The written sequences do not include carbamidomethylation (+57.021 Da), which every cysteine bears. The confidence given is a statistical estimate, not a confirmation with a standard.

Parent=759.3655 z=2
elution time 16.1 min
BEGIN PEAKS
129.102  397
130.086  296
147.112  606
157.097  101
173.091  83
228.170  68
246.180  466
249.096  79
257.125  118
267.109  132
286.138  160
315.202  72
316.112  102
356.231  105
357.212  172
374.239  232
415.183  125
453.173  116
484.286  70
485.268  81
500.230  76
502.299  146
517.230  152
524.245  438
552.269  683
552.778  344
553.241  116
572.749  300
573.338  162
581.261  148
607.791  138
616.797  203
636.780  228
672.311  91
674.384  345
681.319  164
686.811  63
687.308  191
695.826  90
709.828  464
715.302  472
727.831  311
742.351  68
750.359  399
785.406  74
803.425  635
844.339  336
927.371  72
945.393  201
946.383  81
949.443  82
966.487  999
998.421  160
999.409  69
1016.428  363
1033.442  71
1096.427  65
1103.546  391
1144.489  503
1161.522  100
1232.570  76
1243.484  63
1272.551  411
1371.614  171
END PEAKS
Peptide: VGEEHYETAQQVK, probability 0.99
PTMs: none; Monoisotopic mass: 1516.7158 Da; Mass error: +0.4 ppm; Explained intensity: 78%; Cleavages seen: 12 of 12; From protein: ATP synthase subunit beta, chloroplastic (atpB, P19366); Species: Arabidopsis thaliana; Termini: one end was not made by the enzyme
Peak identities: 129.102 [a2], 130.086 [y1-NH3], 147.112 [y1], 157.097 [b2], 173.091 [internal TA], 228.170 [y2-H2O], 246.180 [y2], 249.096 [internal EH-H2O], 257.125 [internal QQ], 267.109 [internal EH], 286.138 [b3], 316.112 [internal GEE], 356.231 [y3-H2O], 357.212 [y3-NH3], 374.239 [y3], 415.183 [b4], 453.173 [internal GEEH], 484.286 [y4-H2O], 485.268 [y4-NH3], 502.299 [y4], 572.749 [b10++], 573.338 [y5], 607.791 [y10-H2O++], 616.797 [y10++], 636.780 [b11++], 672.311 [y11-H2O++], 674.384 [y6], 681.319 [y11++], 687.308 [a6], 709.828 [y12++], 715.302 [b6], 750.359 [prec-H2O++], 785.406 [y7-H2O], 803.425 [y7], 844.339 [b7], 927.371 [b8-H2O], 945.393 [b8], 966.487 [y8], 998.421 [b9-H2O], 1016.428 [b9], 1103.546 [y9], 1144.489 [b10], 1272.551 [b11], 1371.614 [b12]

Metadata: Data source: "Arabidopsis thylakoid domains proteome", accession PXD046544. Taxon: Arabidopsis thaliana. Sample conditions: strain: Col-0; genotype: wild type; material: thylakoid stroma lamellae fraction. Protein digestion was performed with trypsin. Fragment spectra were generated by HCD and measured on Q Exactive.